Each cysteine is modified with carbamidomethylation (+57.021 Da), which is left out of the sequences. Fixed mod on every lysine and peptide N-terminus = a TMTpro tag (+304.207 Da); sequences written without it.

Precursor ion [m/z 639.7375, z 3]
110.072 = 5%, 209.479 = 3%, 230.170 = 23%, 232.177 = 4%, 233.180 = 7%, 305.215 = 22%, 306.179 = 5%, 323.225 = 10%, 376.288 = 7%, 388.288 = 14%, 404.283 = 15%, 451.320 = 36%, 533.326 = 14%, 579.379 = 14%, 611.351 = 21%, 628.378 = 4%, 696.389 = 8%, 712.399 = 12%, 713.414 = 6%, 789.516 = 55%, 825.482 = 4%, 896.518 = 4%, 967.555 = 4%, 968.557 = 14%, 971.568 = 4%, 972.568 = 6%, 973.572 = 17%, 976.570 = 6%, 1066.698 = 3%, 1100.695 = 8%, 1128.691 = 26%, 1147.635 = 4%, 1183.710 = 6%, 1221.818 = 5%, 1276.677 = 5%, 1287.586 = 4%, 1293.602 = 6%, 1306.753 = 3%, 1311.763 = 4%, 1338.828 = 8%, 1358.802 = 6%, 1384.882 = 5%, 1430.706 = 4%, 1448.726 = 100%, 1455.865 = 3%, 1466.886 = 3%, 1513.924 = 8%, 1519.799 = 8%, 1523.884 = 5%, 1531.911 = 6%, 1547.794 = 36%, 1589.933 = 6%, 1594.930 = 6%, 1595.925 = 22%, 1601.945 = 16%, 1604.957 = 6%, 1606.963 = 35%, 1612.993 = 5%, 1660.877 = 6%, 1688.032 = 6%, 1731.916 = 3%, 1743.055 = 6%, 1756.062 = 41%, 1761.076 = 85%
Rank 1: VEYKPIQK (99%)
Mods: only the fixed ones; Molecular formula: C71[13C]21H152N14[15N]6O22; Precursor error: -0.5 ppm; Matched intensity: 28%; Bond coverage: 6 of 7; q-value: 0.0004; Source protein: Pyruvate carboxylase (PC, A0A9F5MVU1); Position in protein: 32-39
Interpreted peaks: 789.516 -> y4, 451.320 -> y1, 1128.691 -> b4, 305.215 -> cleaved tag, 404.283 -> b1, 533.326 -> b2, 579.379 -> y2, 1100.695 -> a4, 696.389 -> b3, 1338.828 -> b6, 1513.924 -> y7, 376.288 -> a1, 1221.818 -> y5, 1384.882 -> y6, 1466.886 -> b7

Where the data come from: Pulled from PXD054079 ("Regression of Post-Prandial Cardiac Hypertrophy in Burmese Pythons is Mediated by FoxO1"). Origin (species): Python bivittatus. Recorded for this sample: material: heart ventricle tissue; mixed: pooled feeding timepoints (TMT multiplex). Digestion: trypsin. Recorded on Q Exactive HF-X. These are deconvoluted peaks, so an ion of higher charge, the precursor included, can appear at its 1+ m/z.